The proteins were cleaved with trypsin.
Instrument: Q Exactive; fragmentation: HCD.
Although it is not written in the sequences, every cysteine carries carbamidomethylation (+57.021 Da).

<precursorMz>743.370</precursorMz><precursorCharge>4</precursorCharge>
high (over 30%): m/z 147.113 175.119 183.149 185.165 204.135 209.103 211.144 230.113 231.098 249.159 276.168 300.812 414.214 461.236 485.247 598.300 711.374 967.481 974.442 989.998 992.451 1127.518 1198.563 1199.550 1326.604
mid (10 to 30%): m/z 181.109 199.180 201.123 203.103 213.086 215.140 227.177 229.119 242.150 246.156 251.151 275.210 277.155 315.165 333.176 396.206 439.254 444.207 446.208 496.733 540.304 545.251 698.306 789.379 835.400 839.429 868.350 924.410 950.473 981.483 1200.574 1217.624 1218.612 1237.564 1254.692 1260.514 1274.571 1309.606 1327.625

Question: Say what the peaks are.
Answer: 183.149 = int PI-CO; 1198.563 = y10; 598.300 = y5; 249.159 = a2; 414.214 = b3; 1127.518 = y9; 211.144 = int PI; 1326.604 = y11; 147.113 = y1; 209.103 = int HA; 204.135 = y2; 231.098 = int ET; 711.374 = y6; 461.236 = y4; 992.451 = b9; 989.998 = y17++; 967.481 = y8; 485.247 = b4; 974.442 = b9-H2O; 950.473 = y8-NH3; 839.429 = y7; 203.103 = int ET-CO; 315.165 = y3-H2O; 1309.606 = y11-NH3; 439.254 = int PIVE; 446.208 = b8++; 242.150 = int LQ; 496.733 = b9++; 835.400 = y14++; 201.123 = int VE-CO; 213.086 = int PD; 545.251 = b10++; 396.206 = b3-H2O; 215.140 = int TL; 333.176 = y3; 181.109 = int HA-CO; 229.119 = int VE; 981.483 = y17-NH3++; 444.207 = y4-NH3; 540.304 = int PIVET; 277.155 = b2; 251.151 = int LH

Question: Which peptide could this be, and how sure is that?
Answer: YLHAPDHGTPIVETLQACQQLHQEGK - 99%

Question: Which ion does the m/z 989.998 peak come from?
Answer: At m/z 989.998 the ion is y17++, which denotes the last 17 residues (PIVETLQACQQLHQEGK), charge 2+.

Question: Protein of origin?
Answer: Aflatoxin B1 aldehyde reductase member 2 (Akr7a2, Q8CG45), residues 147 to 172.

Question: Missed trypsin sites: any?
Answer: Count: 0.